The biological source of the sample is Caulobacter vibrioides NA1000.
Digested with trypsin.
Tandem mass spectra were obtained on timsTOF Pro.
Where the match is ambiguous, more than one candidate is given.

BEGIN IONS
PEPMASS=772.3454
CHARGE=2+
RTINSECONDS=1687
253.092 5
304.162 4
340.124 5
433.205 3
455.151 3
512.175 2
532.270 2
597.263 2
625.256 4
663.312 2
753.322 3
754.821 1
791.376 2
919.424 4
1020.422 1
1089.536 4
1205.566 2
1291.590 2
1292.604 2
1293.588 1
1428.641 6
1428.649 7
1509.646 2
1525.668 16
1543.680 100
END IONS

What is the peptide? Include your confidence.
- DHSDGLQQMVEER [high]

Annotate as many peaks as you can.
y2 = 304.162, y3 = 433.205, y4 = 532.270, y5 = 663.312, y6 = 791.376, y7 = 919.424, y9 = 1089.536, y11 = 1291.590, y12 = 1428.649, b2 = 253.092, b3 = 340.124, b4 = 455.151, b5 = 512.175, b6 = 625.256, b7 = 753.322, a6 = 597.263, precursor = 1543.680, y11 M+1 = 1292.604

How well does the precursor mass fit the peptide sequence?
The theoretical m/z is 772.3439, which gives an error of +1.9 ppm.